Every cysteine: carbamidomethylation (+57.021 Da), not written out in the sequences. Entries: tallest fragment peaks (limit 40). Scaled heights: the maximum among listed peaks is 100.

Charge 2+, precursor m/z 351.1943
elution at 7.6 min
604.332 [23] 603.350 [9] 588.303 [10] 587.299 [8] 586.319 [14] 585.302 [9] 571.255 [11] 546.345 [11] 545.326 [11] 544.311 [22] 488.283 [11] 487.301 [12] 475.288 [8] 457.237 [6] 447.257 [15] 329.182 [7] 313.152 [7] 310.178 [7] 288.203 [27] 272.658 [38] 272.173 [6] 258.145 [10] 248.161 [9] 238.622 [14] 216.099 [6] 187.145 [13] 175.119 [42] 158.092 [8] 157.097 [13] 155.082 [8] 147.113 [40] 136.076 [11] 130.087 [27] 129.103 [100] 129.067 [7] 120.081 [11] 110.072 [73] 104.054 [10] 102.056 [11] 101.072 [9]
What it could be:
  PGSALEK, 90%
  PGSLAEK, 5%
Explained intensity: 36%
From protein: Cytochrome b-c1 complex subunit 1, mitochondrial (UQCRC1, P31930)
Location: 105-111
Neutral mass: 700.374 Da
Order not shown by the fragments: S3-A4, L5-E6
Peaks accounted for under the best match:
604.332 [23](y_6) 603.350 [9](unassigned) 588.303 [10](unassigned) 587.299 [8](y_6-NH3) 586.319 [14](y_6-H2O) 585.302 [9](unassigned) 571.255 [11](unassigned) 546.345 [11](unassigned) 545.326 [11](unassigned) 544.311 [22](unassigned) 488.283 [11](unassigned) 487.301 [12](unassigned) 475.288 [8](unassigned) 457.237 [6](unassigned) 447.257 [15](unassigned) 329.182 [7](unassigned) 313.152 [7](b_4) 310.178 [7](unassigned) 288.203 [27](unassigned) 272.658 [38](unassigned) 272.173 [6](unassigned) 258.145 [10](y_2-H2O) 248.161 [9](unassigned) 238.622 [14](unassigned) 216.099 [6](unassigned) 187.145 [13](unassigned) 175.119 [42](unassigned) 158.092 [8](unassigned) 157.097 [13](unassigned) 155.082 [8](b_2) 147.113 [40](y_1) 136.076 [11](unassigned) 130.087 [27](y_1-NH3) 129.103 [100](y_1-H2O) 129.067 [7](unassigned) 120.081 [11](unassigned) 110.072 [73](unassigned) 104.054 [10](unassigned) 102.056 [11](immonium E) 101.072 [9](unassigned)

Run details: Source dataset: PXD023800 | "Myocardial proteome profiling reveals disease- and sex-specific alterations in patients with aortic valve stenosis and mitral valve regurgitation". Sample species: Homo sapiens. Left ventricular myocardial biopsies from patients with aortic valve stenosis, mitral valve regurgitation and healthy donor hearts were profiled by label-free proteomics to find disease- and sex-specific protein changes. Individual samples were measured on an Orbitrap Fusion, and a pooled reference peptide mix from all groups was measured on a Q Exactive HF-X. Recorded for this sample: run type: pooled QC; method: Q Exactive HF-X, label-free data-dependent acquisition, unfractionated. The proteins had been digested by trypsin. Note that fragmentation was by HCD.